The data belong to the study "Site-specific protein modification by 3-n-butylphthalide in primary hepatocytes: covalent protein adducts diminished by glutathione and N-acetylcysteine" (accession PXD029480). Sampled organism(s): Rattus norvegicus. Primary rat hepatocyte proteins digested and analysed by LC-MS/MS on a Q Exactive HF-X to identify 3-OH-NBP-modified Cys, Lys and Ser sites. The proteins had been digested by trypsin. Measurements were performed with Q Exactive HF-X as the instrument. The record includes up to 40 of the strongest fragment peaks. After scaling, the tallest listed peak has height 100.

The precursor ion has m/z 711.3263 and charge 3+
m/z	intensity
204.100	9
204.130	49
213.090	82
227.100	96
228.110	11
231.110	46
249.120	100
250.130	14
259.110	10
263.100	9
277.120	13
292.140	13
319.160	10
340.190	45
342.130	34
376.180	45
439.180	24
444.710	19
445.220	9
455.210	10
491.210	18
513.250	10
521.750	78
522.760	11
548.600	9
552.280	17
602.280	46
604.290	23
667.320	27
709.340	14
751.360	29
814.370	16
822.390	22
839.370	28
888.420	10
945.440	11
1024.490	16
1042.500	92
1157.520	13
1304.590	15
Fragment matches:
319.160 → y(3)
376.180 → y(4)
491.210 → y(5)
604.290 → y(6)
751.360 → y(7)
888.420 → y(8)
444.710 → y(8)++
945.440 → y(9)
1042.500 → y(10)
521.750 → y(10)++
1157.520 → y(11)
1304.590 → y(12)
709.340 → y(13)++
822.390 → y(15)++
277.120 → b(2)
1024.490 → y(10)-H2O
259.110 → b(2)-H2O
249.120 → a(2)
227.100 → internal-PE
263.100 → internal-FD
292.140 → internal-PGH
342.130 → internal-DPE
439.180 → internal-PDPE
455.210 → internal-DPEI
602.280 → internal-PEIFD
667.320 → internal-PGHFLD
Top hit: EFPDPEIFDPGHFLDGN[Deamidated]GK
Posterior probability: 98%
Lower-ranked matches: none
Molecular formula: C98H134N22O32
Theoretical neutral mass: 2130.9535 Da
Precursor error: +1.7 ppm
Share of listed intensity explained: 69%
Bond coverage: 13 of 18
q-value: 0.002